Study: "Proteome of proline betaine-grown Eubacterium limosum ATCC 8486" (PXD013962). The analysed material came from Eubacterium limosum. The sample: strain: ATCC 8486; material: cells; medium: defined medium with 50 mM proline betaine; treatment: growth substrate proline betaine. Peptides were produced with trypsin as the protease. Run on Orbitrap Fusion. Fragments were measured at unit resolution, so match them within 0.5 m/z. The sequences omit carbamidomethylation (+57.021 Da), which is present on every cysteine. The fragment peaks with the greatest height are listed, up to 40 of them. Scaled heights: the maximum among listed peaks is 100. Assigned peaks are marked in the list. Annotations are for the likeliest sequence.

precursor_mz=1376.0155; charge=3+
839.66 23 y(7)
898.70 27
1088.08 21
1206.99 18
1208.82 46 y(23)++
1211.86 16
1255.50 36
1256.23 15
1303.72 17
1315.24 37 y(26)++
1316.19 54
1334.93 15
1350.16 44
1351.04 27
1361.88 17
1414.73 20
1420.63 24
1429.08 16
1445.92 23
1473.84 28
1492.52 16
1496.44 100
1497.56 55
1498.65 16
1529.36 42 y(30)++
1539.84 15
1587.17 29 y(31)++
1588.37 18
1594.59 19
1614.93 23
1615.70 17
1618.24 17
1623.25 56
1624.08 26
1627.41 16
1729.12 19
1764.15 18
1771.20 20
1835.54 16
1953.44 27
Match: STSEIYTATDPALFGGVEIPIAGLIGDQQGATLGQACFEK
Estimated probability: 0.60
Alternatives: none
Measured neutral mass: 4125.025 Da